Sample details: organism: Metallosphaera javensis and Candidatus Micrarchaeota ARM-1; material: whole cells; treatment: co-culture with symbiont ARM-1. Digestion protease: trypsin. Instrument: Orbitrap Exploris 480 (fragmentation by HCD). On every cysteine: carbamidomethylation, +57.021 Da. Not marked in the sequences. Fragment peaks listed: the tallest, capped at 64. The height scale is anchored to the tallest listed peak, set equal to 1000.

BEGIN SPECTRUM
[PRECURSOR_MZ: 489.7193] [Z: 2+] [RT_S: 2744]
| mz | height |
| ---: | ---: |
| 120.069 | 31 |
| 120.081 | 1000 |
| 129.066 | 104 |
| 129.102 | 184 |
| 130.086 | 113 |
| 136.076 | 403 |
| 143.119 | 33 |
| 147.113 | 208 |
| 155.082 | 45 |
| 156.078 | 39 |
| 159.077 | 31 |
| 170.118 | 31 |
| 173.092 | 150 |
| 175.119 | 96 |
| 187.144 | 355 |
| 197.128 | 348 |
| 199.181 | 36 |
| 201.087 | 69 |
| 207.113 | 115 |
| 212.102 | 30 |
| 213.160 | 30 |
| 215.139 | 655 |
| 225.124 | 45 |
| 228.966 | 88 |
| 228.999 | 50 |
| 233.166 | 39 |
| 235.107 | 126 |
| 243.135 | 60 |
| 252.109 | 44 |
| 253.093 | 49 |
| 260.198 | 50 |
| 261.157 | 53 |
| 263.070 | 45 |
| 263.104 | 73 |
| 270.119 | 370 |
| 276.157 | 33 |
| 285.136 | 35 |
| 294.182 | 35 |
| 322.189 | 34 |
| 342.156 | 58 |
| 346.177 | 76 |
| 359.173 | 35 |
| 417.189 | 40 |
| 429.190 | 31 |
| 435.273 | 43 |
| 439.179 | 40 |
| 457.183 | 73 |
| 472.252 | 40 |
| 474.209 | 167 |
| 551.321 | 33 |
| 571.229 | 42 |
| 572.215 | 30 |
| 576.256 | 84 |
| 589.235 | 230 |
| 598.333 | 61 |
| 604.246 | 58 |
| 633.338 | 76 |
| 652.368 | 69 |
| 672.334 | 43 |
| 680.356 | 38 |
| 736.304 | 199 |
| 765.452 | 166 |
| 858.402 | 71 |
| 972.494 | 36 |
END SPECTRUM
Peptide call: EIFDGFHN
Estimated confidence: confident, 99%
Calculated monoisotopic mass: 977.4243 Da
Explained intensity: 46%
Annotated peaks:
m/z 120.081: immonium F
m/z 215.139: a2
m/z 225.124: b2-H2O
m/z 235.107: int. FD-CO
m/z 243.135: b2
m/z 252.109: y2-H2O
m/z 253.093: y2-NH3
m/z 263.104: int. FD
m/z 270.119: y2
m/z 285.136: int. FH
m/z 342.156: int. GFH
m/z 417.189: y3
m/z 457.183: y4-NH3
m/z 474.209: y4
m/z 571.229: y5-H2O
m/z 572.215: y5-NH3
m/z 589.235: y5
m/z 736.304: y6